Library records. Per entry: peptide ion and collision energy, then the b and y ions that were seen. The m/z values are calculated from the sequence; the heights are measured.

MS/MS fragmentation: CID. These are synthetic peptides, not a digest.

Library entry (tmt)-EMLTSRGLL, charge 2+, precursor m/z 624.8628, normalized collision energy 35
229.658 3 y4++
245.186 3 y2
273.174 2 y5++
302.207 1 y3
359.213 37 b1
380.240 3 y7++
445.760 6 y8++
458.309 16 y4
474.263 95 b6++
490.253 28 b2
502.773 40 b7++
545.341 72 y5
559.315 100 b8++
603.337 65 b3
646.388 21 y6
704.385 25 b4
759.472 26 y7
791.417 17 b5
890.513 53 y8
1004.540 1 b7
1117.624 3 b8

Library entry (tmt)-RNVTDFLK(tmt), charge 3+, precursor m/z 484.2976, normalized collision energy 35
250.661 2 b2++
350.719 2 b4++
376.276 14 y1
386.271 3 b1
408.232 100 b5++
489.360 7 y2
538.309 5 b7++
636.428 35 y3
751.455 2 y4
815.457 2 b5

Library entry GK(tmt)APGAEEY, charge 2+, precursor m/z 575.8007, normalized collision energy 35
182.081 2 y1
311.124 3 y2
356.221 1 b6++
415.287 10 b2
420.742 9 b7++
440.166 2 y3
485.264 100 b8++
486.324 63 b3
568.225 1 y5
640.398 1 b5
665.278 46 y6
711.435 8 b6
736.315 8 y7
840.478 15 b7

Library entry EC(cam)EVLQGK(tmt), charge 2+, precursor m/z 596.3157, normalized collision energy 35
290.081 3 b2
376.276 12 y1
419.123 4 b3
433.297 100 y2
451.779 2 y6++
518.192 13 b4
531.794 2 y7++
561.356 65 y3
631.276 18 b5
674.440 49 y4
759.334 21 b6
773.508 9 y5
816.356 5 b7
902.551 6 y6

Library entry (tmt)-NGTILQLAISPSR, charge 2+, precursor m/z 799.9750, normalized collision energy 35
262.151 1 y2
315.682 3 y6++
344.213 32 b1
359.204 19 y3
401.235 22 b2
446.236 54 y4
502.282 63 b3
559.320 25 y5
599.861 1 y11++
615.366 81 b4
628.372 5 y12++
630.357 58 y6
728.450 55 b5
743.441 52 y7
856.509 100 b6
871.500 53 y8
969.593 67 b7
984.584 96 y9
1040.630 98 b8
1097.668 56 y10
1153.714 78 b9
1198.715 22 y11
1240.746 44 b10
1255.737 72 y12
1424.831 17 b12

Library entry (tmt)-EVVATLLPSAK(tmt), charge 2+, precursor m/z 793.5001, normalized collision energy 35
359.213 13 b1
376.276 6 y1
447.313 3 y2
458.281 16 b2
534.345 2 y3
557.350 20 b3
628.387 18 b4
631.398 100 y4
729.434 18 b5
744.482 30 y5
842.518 31 b6
857.566 13 y6
955.603 59 b7
958.613 16 y7
1029.651 20 y8
1128.719 12 y9
1227.787 8 y10

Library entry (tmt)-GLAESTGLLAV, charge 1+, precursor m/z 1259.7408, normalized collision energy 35
400.276 2 b2
471.313 4 b3
600.355 14 b4
687.387 8 b5
788.435 11 b6
845.457 24 b7
958.541 70 b8
1071.625 100 b9
1142.662 81 b10

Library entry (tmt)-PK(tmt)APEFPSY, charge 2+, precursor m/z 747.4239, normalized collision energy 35
269.113 4 y2
366.166 24 y3
426.789 2 b4++
491.310 91 b5++
513.234 11 y4
564.845 100 b6++
584.316 2 y8++
613.371 27 b7++
642.277 3 y5
656.887 50 b8++
684.481 19 b2
755.518 18 b3
810.367 4 y7
981.613 25 b5
1128.682 57 b6
1167.625 1 y8

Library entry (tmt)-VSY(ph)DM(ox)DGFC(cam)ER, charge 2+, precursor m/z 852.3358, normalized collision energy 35
304.162 2 y2
329.239 8 b1
416.271 1 b2
464.192 4 y3
465.676 1 y7++
611.261 2 y4
668.282 100 y5
688.220 1 y10++
774.327 64 b4
783.309 5 y6
921.363 3 b5
930.344 26 y7
1036.390 59 b6
1045.371 2 y8
1093.411 2 b7
1240.479 6 b8
1288.401 2 y9
1375.433 9 y10
1400.510 1 b9
1529.553 7 b10

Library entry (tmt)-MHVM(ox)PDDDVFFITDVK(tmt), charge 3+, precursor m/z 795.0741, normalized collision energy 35
346.213 2 y4++
361.211 1 b1
372.690 1 b4++
376.276 35 y1
402.755 1 y5++
421.217 1 b5++
475.344 24 y2
476.289 15 y6++
478.730 3 b6++
498.270 6 b2
536.244 7 b7++
549.823 2 y7++
590.371 26 y3
593.757 40 b8++
597.338 4 b3
599.358 4 y8++
643.291 35 b9++
656.871 6 y9++
691.419 63 y4
714.385 7 y10++
716.826 100 b10++
744.373 18 b4
771.898 15 y11++
804.503 18 y5
820.424 10 y12++
841.426 6 b5
846.902 46 b12++
893.942 5 y13++
897.426 25 b13++
943.476 2 y14++
951.571 15 y6
954.939 51 b14++
956.453 34 b6
1004.473 39 b15++
1012.006 2 y15++
1071.480 4 b7
1098.640 11 y7
1186.507 3 b8
1197.708 1 y8
1285.575 2 b9
1312.735 2 y9
1432.644 7 b10

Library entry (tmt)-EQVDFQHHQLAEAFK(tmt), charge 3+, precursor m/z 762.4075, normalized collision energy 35
359.213 4 b1
376.276 16 y1
487.271 4 b2
523.344 32 y2
557.280 20 b7++
586.835 35 y8++
594.381 38 y3
625.809 44 b8++
655.364 20 y9++
689.839 100 b9++
701.367 49 b4
723.424 41 y4
746.381 65 b10++
781.899 33 b11++
792.928 40 y11++
794.461 68 y5
846.421 47 b12++
848.435 7 b5
850.441 3 y12++
881.939 36 b13++
899.976 1 y13++
907.545 59 y6
955.473 19 b14++
964.005 2 y14++
976.494 34 b6
1035.604 32 y7
1113.553 37 b7
1172.662 8 y8
1250.612 4 b8

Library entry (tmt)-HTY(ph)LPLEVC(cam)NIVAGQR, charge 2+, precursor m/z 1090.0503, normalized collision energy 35
360.199 4 y3
367.229 8 b1
431.236 9 y4
468.277 6 b2
530.305 10 y5
573.290 2 y10++
629.832 1 y11++
631.823 9 b8++
643.389 6 y6
678.359 3 y12++
711.306 13 b3
734.901 3 y13++
757.432 10 y7
768.860 5 b10++
824.391 51 b4
825.402 15 b11++
856.416 3 y14++
874.936 6 b12++
906.939 1 y15++
910.454 4 b13++
917.462 26 y8
921.443 5 b5
938.965 4 b14++
1002.994 10 b15++
1016.531 45 y9
1034.527 26 b6
1145.573 26 y10
1163.570 25 b7
1258.657 3 y11
1262.638 14 b8
1355.710 100 y12
1422.669 3 b9
1468.794 21 y13
1536.712 5 b10
1649.796 8 b11
1711.824 7 y14
1748.864 11 b12
1812.871 18 y15
1819.901 6 b13
1876.923 2 b14

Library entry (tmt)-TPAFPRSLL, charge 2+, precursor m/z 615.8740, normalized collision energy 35
245.186 2 y2
331.218 36 b1
332.218 3 y3
366.724 1 y6++
428.271 5 b2
450.769 19 y8++
488.319 2 y4
493.785 14 b7++
499.308 38 b3
550.327 66 b8++
585.372 29 y5
646.376 28 b4
732.440 3 y6
803.477 2 y7
900.530 100 y8